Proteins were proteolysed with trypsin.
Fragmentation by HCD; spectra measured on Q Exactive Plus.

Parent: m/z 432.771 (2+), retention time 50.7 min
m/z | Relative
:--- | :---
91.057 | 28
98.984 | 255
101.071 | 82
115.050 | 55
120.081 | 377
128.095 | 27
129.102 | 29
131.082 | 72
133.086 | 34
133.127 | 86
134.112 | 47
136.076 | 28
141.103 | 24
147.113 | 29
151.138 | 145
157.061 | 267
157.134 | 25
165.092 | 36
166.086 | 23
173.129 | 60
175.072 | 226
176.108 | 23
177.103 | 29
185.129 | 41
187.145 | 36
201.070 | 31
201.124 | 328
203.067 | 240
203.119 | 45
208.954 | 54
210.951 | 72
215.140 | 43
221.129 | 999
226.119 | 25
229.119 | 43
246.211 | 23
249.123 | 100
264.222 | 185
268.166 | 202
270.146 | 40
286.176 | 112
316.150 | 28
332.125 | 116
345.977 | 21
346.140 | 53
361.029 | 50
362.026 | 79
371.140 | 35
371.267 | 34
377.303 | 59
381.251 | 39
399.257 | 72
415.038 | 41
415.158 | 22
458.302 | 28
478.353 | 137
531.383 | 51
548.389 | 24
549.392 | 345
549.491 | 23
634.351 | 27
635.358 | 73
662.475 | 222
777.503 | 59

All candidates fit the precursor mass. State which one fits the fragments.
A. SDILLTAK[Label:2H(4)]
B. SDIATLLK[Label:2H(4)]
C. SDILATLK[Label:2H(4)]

It is B, SDIATLLK[Label:2H(4)].

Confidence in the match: near certain, 99%
Ion assignments:
549.392	y5+
203.067	b2+
175.072	a2+
662.475	y6+
268.166	IAT-H2O internal
264.222	y2+
151.138	y1+
478.353	y4+
286.176	IAT internal
133.127	y1-H2O+
399.257	IATL internal
377.303	y3+
777.503	y7+
531.383	y5-H2O+
134.112	y1-NH3+
316.150	b3+
246.211	y2-H2O+